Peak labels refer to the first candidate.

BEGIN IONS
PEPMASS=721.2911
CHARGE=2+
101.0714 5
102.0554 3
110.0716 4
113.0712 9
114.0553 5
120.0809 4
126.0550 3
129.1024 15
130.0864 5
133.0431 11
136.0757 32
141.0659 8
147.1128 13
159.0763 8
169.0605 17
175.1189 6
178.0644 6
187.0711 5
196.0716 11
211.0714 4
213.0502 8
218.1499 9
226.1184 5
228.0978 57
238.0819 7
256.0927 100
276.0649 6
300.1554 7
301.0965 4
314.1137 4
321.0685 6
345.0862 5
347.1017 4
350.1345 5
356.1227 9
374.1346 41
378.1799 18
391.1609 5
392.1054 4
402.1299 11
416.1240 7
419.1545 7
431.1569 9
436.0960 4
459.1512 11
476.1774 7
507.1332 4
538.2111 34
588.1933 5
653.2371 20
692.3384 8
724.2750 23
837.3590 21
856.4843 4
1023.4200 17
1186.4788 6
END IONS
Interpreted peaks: y1 +K 147.11 | y2 +A 218.15 | y3 +C(cam) 378.18 | y4 +C(cam) 538.21 | y5 +D 653.24 | y6 +A 724.28 | y7 +L 837.36 | y9 +GE 1023.42 | y10 +Y 1186.48 | b2 +(+26)-DN 256.09 | b3 +Y 419.15 | b4 +G 476.18 | y1-H2O 129.10 | y1-NH3 130.09 | b2-H2O 238.08 | b3-NH3 402.13 | b4-NH3 459.15 | b5-NH3 588.19 | a1 114.06 | a2 228.10 | a3 391.16 | internal-GE-CO 159.08 | internal-GE-H2O 169.06 | internal-GE 187.07 | internal-DC(cam) 276.06 | internal-GEL 300.16 | internal-C(cam)C(cam) 321.07 | internal-ADC(cam) 347.10 | internal-YGE 350.13 | internal-C(cam)C(cam)A 392.11 | internal-DC(cam)C(cam) 436.10 | internal-ADC(cam)C(cam) 507.13 | Imm-E 102.06 | Imm-C(cam) 133.04 | Imm-Y 136.08
Hits:
1) (+26)-DNYGELADC(cam)C(cam)AK | 60%
Observed mass: 1440.568 Da

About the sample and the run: The sample was prepared from Rattus norvegicus. The sample: method: nanoLC-MS/MS, data-dependent acquisition, label-free. Protease used: trypsin.